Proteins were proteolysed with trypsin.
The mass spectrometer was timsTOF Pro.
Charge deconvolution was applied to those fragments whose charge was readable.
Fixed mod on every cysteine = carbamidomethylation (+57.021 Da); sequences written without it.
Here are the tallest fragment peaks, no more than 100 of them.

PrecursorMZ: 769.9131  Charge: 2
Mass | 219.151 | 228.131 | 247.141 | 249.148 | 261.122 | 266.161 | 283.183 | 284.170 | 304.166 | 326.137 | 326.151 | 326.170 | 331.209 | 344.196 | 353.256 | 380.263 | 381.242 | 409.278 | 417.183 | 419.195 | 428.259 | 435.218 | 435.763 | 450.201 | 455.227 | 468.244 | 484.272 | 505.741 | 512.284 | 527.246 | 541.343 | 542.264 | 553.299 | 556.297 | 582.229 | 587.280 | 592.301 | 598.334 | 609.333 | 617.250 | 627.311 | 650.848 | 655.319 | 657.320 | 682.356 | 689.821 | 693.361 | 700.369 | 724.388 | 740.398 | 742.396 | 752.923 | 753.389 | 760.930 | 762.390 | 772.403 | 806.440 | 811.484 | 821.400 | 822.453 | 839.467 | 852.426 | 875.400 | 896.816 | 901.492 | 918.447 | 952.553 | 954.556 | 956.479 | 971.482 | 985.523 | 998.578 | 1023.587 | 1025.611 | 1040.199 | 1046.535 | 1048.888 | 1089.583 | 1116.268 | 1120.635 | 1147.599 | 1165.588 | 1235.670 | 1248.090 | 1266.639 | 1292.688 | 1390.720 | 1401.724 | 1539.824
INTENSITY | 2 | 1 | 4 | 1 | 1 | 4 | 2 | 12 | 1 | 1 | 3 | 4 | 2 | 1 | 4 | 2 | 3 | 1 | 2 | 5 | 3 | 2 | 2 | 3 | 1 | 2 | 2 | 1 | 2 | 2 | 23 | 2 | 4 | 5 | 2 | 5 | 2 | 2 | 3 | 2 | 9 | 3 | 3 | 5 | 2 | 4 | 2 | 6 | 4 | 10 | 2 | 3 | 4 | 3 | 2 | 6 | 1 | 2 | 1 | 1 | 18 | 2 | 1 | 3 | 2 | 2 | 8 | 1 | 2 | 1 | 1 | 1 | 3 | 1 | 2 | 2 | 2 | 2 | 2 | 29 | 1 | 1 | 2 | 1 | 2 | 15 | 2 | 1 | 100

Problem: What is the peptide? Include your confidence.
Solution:
  FVGDPALVLN[Deamidated]DIHK, probability 99%

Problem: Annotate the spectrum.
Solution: y10 (1120.64), y7 (839.47), y12 (1292.69), y2 (284.17), y6 (740.40), y5 (627.31), y8 (952.55), b7 (700.37), b4 (419.20), b6 (587.28), y2-H2O (266.16), b2 (247.14), y9 (1023.59), y11-H2O++ (609.33), a2 (219.15), y4 (512.28), b7-H2O (682.36), y11 (1235.67), b3 (304.17)

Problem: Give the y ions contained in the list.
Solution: y2, y4, y5, y6, y7, y8, y9, y10, y11 and y12.

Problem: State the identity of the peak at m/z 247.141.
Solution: The ion b2 accounts for m/z 247.141: the first 2 residues (FV), charge 1+.

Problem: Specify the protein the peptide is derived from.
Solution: Dystroglycan 1 (DAG1, Q14118), residues 612 to 625.

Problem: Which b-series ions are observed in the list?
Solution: b2, b3, b4, b6 and b7.